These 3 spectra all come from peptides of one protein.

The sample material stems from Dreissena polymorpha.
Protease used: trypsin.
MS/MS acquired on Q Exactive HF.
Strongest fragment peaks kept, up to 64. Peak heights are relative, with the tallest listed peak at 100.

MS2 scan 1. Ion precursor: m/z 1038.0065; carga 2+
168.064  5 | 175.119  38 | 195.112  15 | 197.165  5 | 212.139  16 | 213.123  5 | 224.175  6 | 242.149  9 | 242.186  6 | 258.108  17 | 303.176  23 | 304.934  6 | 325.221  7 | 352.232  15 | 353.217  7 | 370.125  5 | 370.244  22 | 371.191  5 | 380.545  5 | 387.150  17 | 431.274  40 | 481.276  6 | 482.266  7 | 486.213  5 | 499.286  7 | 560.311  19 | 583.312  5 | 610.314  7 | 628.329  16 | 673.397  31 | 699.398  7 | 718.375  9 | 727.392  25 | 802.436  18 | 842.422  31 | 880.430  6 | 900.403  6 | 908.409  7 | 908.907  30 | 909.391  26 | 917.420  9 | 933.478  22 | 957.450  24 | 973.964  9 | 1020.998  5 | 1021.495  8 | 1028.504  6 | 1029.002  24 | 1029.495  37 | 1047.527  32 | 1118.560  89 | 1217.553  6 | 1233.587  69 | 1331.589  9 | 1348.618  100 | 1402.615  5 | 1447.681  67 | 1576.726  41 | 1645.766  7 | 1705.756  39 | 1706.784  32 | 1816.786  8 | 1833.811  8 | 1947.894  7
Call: KLQEEVDDANMELEKQR (0.99)
Fragment assignments: y11 at 1348.618, y9 at 1118.560, y10 at 1233.587, y12 at 1447.681, y13 at 1576.726, y3 at 431.274, y14 at 1705.756, y1 at 175.119, p-NH3²⁺ at 1029.495, y8 at 1047.527, b7 at 842.422, y5 at 673.397, y15-NH3²⁺ at 908.907, b6 at 727.392, p-H2O²⁺ at 1029.002, b8 at 957.450, y2 at 303.176, y7 at 933.478, b3 at 370.244, y4 at 560.311, y6 at 802.436, QEE internal at 387.150, QE internal at 258.108, b5 at 628.329, b3-H2O at 352.232, y15²⁺ at 917.420, LQ internal at 242.149, y16²⁺ at 973.964, y11-NH3 at 1331.589, y15 at 1833.811, y15-NH3 at 1816.786, b4-NH3 at 482.266, b5-H2O at 610.314, b3-NH3 at 353.217, b4 at 499.286, y15-H2O²⁺ at 908.409, a6 at 699.398, b2 at 242.186, b4-H2O at 481.276, b2-H2O at 224.175, b12 at 1402.615, LQE internal at 371.191

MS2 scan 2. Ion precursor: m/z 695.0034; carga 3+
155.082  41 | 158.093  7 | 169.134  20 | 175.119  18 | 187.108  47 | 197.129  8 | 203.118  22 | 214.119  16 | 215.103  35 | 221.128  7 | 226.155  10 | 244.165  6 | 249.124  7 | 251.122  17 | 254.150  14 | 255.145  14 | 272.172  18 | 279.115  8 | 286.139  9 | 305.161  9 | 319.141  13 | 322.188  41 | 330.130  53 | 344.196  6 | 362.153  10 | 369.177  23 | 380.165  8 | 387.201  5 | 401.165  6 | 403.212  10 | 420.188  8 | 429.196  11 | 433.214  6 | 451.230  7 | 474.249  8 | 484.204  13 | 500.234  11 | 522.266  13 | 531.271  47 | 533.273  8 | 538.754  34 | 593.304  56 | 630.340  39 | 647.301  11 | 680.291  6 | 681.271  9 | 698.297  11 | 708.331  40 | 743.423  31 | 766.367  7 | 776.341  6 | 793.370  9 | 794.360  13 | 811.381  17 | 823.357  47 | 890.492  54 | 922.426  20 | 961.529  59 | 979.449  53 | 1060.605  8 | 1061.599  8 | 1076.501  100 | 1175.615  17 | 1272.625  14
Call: FMTFGNIPVPGVDDAAEFR (0.99)
Fragment assignments: y10 at 1076.501, y5 at 593.304, VDD internal at 330.130, y9 at 979.449, VD-CO internal at 187.108, y7 at 823.357, PG internal at 155.082, y2 at 322.188, y6 at 708.331, VD internal at 215.103, y10²⁺ at 538.754, PGVD internal at 369.177, PV-CO internal at 169.134, y8 at 922.426, y1 at 175.119, a2 at 251.122, b7 at 811.381, y12 at 1272.625, VPG internal at 254.150, PGVDD internal at 484.204, b7-NH3 at 794.360, FGN internal at 319.141, y4 at 522.266, b6 at 698.297, b3-H2O at 362.153, b6-NH3 at 681.271, b7-H2O at 793.370, y2-NH3 at 305.161, TFGN internal at 420.188, PV internal at 197.129, b3 at 380.165, b2 at 279.115, TF-CO internal at 221.128, y1-NH3 at 158.093, y3 at 451.230, TF internal at 249.124, b6-H2O at 680.291, VDDA internal at 401.165

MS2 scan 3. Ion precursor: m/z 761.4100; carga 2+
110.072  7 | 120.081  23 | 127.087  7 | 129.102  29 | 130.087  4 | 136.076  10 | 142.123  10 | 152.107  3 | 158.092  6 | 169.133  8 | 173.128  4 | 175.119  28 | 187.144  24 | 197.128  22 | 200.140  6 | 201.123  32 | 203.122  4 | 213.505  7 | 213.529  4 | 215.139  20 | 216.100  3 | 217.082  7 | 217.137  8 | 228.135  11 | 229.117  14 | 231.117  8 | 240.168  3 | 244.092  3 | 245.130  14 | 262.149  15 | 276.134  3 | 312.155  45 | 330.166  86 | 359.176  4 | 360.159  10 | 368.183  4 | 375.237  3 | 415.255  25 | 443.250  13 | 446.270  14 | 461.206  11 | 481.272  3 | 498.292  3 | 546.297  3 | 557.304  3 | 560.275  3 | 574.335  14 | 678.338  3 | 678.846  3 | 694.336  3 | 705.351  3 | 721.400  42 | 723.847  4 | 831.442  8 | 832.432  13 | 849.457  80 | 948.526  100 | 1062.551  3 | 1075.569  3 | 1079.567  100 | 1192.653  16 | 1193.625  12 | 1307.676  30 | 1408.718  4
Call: LTDIMVQFQALSR (0.99)
Fragment assignments: y8 at 948.526, y9 at 1079.567, b3 at 330.166, y7 at 849.457, b3-H2O at 312.155, y6 at 721.400, LS internal at 201.123, y11 at 1307.676, y1 at 175.119, a4 at 415.255, a2 at 187.144, F immonium at 120.081, b2-H2O at 197.128, b2 at 215.139, y10 at 1192.653, y2 at 262.149, y4 at 446.270, IM internal at 245.130, y5 at 574.335, DI internal at 229.117, y7-NH3 at 832.432, b4 at 443.250, TDIM internal at 461.206, VQ internal at 228.135, DIM internal at 360.159, y7-H2O at 831.442, MV internal at 231.117, IM-CO internal at 217.137, TD internal at 217.082, VQ-CO internal at 200.140, y1-NH3 at 158.092, MVQ internal at 359.176, LS-CO internal at 173.128, y12 at 1408.718, MV-CO internal at 203.122, y3 at 375.237, y5-NH3 at 557.304, QF internal at 276.134

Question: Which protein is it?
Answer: Myosin motor domain-containing protein (DPMN_026642, A0A9D4RDQ0).